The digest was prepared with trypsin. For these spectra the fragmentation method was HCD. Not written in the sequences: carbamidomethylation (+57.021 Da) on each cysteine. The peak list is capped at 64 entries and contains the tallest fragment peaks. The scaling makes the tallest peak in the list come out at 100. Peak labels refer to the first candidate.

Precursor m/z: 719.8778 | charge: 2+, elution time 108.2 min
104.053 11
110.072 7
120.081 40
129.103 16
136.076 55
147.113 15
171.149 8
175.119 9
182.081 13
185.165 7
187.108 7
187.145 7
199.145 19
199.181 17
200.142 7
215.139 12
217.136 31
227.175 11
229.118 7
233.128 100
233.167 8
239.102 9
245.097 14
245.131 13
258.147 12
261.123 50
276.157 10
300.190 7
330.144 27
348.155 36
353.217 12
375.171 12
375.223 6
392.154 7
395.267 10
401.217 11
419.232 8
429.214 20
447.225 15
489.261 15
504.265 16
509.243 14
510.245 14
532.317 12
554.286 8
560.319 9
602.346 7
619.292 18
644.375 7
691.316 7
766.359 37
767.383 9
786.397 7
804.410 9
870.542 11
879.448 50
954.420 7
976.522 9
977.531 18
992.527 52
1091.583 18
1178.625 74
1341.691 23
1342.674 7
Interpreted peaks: 147.11 -> y1 | 276.16 -> y2 | 375.22 -> y3 | 504.27 -> y4 | 619.29 -> y5 | 766.36 -> y6 | 879.45 -> y7 | 992.53 -> y8 | 1091.58 -> y9 | 1178.63 -> y10 | 1341.69 -> y11 | 261.12 -> b2 | 348.16 -> b3 | 447.23 -> b4 | 129.10 -> y1-H2O | 258.15 -> y2-H2O | 375.17 -> y6-NH3²⁺ | 330.14 -> b3-H2O | 429.21 -> b4-H2O | 233.13 -> a2 | 187.11 -> internal-SV | 199.18 -> internal-LL-CO | 227.18 -> internal-LL | 229.12 -> internal-EV | 300.19 -> internal-SVL | 120.08 -> Imm-F | 136.08 -> Imm-Y
Sequences that fit:
1. PYSVLLFDEVEK (prob. 99%)
Calculated mass: 1437.7391 Da
Backbone bonds with an ion: 11 of 11
Measured neutral mass: 1437.741 Da